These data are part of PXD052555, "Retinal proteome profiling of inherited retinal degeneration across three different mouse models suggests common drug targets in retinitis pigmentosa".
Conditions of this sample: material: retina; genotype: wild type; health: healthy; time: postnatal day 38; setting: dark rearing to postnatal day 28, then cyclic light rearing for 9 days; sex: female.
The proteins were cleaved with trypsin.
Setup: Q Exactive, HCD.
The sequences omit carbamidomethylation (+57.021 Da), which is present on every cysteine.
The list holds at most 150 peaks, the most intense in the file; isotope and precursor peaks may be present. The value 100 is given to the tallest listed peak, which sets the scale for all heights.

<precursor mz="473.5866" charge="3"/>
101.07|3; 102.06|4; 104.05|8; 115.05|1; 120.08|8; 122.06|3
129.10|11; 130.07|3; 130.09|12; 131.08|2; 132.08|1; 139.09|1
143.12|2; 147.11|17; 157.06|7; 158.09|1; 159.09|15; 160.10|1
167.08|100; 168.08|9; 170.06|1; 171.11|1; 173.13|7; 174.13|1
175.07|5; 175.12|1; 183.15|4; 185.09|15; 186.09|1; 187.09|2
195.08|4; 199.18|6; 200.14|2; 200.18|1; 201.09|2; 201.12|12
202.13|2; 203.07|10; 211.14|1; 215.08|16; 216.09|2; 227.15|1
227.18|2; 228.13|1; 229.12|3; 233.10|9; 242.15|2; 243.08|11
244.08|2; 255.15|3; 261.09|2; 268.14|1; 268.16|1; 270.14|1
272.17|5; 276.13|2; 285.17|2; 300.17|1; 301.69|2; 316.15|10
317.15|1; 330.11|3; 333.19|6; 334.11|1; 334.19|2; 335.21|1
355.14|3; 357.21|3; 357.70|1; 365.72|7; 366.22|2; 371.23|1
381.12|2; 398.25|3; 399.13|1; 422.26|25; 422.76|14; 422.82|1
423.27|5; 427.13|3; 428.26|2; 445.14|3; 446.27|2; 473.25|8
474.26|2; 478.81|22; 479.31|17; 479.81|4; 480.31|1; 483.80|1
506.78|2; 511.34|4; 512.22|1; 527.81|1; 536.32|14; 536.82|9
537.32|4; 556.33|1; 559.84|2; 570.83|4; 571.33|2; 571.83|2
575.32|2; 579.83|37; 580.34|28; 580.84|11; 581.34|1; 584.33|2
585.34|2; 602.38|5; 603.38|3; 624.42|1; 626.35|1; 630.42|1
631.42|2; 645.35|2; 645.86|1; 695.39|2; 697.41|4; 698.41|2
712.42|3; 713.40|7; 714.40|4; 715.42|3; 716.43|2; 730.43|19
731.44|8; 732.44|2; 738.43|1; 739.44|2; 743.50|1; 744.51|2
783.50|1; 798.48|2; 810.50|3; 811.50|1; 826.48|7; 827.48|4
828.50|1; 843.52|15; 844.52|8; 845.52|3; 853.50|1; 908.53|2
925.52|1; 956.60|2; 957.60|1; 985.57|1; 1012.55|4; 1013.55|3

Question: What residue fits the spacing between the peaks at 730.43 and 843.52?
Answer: The difference is 113.09, which corresponds to leucine or isoleucine (L/I), residue mass 113.08.

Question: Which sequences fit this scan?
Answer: EMSDIIQRLWK - almost certain

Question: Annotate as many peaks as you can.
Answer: 101.07 is immonium Q, 102.06 is a(1), 104.05 is immonium M, 129.10 is y(1)-H2O, 130.09 is y(1)-NH3, 147.11 is y(1), 159.09 is immonium W, 160.10 is immonium W 13C, 175.07 is int SD-CO, 199.18 is int II-CO, 200.18 is int II-CO 13C, 201.12 is int DI-CO, 202.13 is int DI-CO 13C, 203.07 is int SD, 227.18 is int II, 229.12 is int DI, 233.10 is a(2), 242.15 is int IQ, 243.08 is b(2)-H2O, 244.08 is b(2)-H2O 13C, 261.09 is b(2), 272.17 is int LW-CO, 285.17 is int QR, 300.17 is int LW, 301.69 is y(4)^2, 316.15 is int SDI, 317.15 is int SDI 13C, 330.11 is b(3)-H2O, 333.19 is y(2), 334.11 is int MSD, 334.19 is y(2) 13C, 357.21 is y(5)-NH3^2, 365.72 is y(5)^2, 366.22 is y(5)^2 13C, 398.25 is int IQR, 422.26 is y(6)^2, 422.76 is y(6)^2 13C, 423.27 is y(6)^2 13C2, 428.26 is y(3)-H2O, 445.14 is b(4)-H2O, 446.27 is y(3), 478.81 is y(7)^2, 479.31 is y(7)^2 13C, 479.81 is y(7)^2 13C2, 480.31 is y(7)^2 13C3, 511.34 is int IIQR, 527.81 is y(8)-NH3^2, 536.32 is y(8)^2, 536.82 is y(8)^2 13C, 537.32 is y(8)^2 13C2, 570.83 is y(9)-H2O^2, 571.33 is y(9)-H2O^2 13C, 571.83 is y(9)-H2O^2 13C2, 579.83 is y(9)^2, 580.34 is y(9)^2 13C, 580.84 is y(9)^2 13C2, 581.34 is y(9)^2 13C3, 584.33 is int QRLW, 602.38 is y(4), 603.38 is y(4) 13C, 645.35 is y(10)^2, 645.86 is y(10)^2 13C, 713.40 is y(5)-NH3, 714.40 is y(5)-NH3 13C, 730.43 is y(5), 731.44 is y(5) 13C, 732.44 is y(5) 13C2, 843.52 is y(6), 844.52 is y(6) 13C, 845.52 is y(6) 13C2, 956.60 is y(7), 957.60 is y(7) 13C

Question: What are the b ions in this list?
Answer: b2.